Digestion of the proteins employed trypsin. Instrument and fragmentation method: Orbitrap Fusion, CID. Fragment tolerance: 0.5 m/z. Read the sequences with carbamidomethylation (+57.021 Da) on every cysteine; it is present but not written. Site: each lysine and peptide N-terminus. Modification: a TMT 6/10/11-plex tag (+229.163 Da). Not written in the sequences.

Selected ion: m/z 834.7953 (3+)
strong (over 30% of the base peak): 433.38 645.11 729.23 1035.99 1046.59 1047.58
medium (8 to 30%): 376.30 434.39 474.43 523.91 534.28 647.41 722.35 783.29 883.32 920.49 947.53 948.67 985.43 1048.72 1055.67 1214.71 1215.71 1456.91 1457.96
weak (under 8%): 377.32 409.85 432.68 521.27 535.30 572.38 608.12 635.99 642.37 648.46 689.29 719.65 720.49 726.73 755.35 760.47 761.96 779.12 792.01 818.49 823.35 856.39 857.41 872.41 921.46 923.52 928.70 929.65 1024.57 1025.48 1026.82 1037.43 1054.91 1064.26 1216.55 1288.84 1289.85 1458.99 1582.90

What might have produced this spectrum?
GFSPAEEVPAPGTLCIITGK - 99%

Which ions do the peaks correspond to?
729.23 (y12^2) | 1046.59 (b8) | 1035.99 (b18^2) | 645.11 (y10^2) | 433.38 (y2) | 1047.58 (b8 M+1) | 1214.71 (b10) | 985.43 (b17^2) | 523.91 (b8^2) | 534.28 (y3) | 1215.71 (b10 M+1) | 647.41 (y4) | 474.43 (b7^2) | 947.53 (b7) | 1456.91 (y12) | 376.30 (y1) | 948.67 (b7 M+1) | 920.49 (y6) | 1288.84 (y10) | 818.49 (b6) | 928.70 (b16^2) | 535.30 (y3 M+1) | 1064.26 (b19^2) | 1289.85 (y10 M+1) | 635.99 (y10-H2O^2) | 921.46 (y6 M+1) | 760.47 (y5) | 648.46 (y4 M+1) | 521.27 (b3) | 689.29 (b5) | 792.01 (b14^2) | 1582.90 (b14) | 377.32 (y1 M+1)

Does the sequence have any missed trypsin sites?
None were missed.

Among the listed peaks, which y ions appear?
y1, y2, y3, y4, y5, y6, y10 and y12.

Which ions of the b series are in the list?
b3, b5, b6, b7, b8, b10, b14, b16, b17, b18 and b19.